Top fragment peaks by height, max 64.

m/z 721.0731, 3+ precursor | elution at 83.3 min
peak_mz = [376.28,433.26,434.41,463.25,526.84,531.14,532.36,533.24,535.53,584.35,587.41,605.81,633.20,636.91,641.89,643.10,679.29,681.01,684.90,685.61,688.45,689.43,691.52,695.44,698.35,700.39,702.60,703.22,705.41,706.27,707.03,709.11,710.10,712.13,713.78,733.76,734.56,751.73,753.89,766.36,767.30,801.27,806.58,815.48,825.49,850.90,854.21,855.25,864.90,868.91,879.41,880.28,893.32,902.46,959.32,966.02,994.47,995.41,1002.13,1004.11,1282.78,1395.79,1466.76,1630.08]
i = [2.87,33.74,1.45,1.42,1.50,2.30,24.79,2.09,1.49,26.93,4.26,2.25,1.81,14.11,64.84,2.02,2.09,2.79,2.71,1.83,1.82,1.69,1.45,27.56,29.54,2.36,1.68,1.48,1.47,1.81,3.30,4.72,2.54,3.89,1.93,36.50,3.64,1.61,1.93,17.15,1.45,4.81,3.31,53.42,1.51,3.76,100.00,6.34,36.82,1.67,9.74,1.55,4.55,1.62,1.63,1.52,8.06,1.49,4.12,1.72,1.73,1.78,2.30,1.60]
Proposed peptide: [TMT6plex]-RLYYNLDDIAYVGK[TMT6plex]
Confidence: high, 99%
Elemental formula: C95[13C]8H159N21[15N]2O27 | Share of listed intensity explained: 65% | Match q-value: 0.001 | Observed mass: 2160.197 Da | Order taken from the database: R1-D7
Fragment assignments: 641.89 -> b8^2; 815.48 -> b11^2; 864.90 -> b12^2; 733.76 -> b10^2; 433.26 -> y2; 698.35 -> b9^2; 695.44 -> y4; 584.35 -> b7^2; 532.36 -> y3; 766.36 -> y5; 879.41 -> y6; 994.47 -> y7; 893.32 -> b13^2; 806.58 -> b11-H2O^2; 376.28 -> y1; 1466.76 -> b10; 533.24 -> y3+i; 880.28 -> y6+i; 995.41 -> y7+i; 767.30 -> y5+i; 434.41 -> y2+i

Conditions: The origin of the sample is Mus musculus. The sample: material: liver; strain: Collaborative Cross inbred strains (mixed); mixed: 10 Collaborative Cross mice of both sexes plus pooled reference channel. Digestion of the proteins employed trypsin. Instrument: Orbitrap Fusion Lumos; fragmentation: CID. The fragment scans are low resolution (about ±0.5 m/z).